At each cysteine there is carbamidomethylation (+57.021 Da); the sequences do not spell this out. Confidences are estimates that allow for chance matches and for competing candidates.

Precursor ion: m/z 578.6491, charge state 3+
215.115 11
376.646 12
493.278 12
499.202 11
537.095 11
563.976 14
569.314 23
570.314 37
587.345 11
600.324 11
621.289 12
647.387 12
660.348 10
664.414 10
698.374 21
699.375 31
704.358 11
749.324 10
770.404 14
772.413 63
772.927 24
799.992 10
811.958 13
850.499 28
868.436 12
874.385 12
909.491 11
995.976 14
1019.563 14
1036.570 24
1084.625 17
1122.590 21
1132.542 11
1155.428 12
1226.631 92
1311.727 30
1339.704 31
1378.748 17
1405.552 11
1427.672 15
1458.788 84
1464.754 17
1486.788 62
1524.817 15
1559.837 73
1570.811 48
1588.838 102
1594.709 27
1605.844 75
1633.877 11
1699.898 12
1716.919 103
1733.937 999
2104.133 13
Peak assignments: y(5) = 664.414 | y(6) = 850.499 | y(7) = 1036.570 | y(10) = 1464.754 | b(4) = 570.314 | b(5) = 698.374 | b(8) = 1226.631 | b(9) = 1339.704 | b(10) = 1486.788 | y(5)-NH3 = 647.387 | b(11)-NH3 = 1570.811 | a(9) = 1311.727 | a(10) = 1458.788 | precursor = 1733.937
Interpretation: LRNWQWWRLFTK
Estimated confidence: firm
Competing matches: none
Elemental formula: C85H120N24O16
Calculated monoisotopic mass: 1732.9314 Da
Mass error: -3.4 ppm
Bonds covered: 8 of 11
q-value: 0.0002
Order not fixed by the main ion series: L1-R2, N3-W4, T11-K12

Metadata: Material from Mus musculus was analysed. Proximity-biotinylated lysates (1 mg) digested with LysC/trypsin; biotinylated peptides enriched with anti-biotin antibody beads; C18 Stage tips; nanoElute C18 90 min gradient; timsTOF Pro positive mode PASEF. The sample: treatment: proximity-dependent biotinylation of Lima1 interactors; extract: anti-biotin antibody enrichment of biotinylated peptides. Peptides were generated by digestion with trypsin. The mass spectrometer used for acquisition was timsTOF Pro. Fragment peaks have been charge-reduced to 1+ wherever their charge could be determined.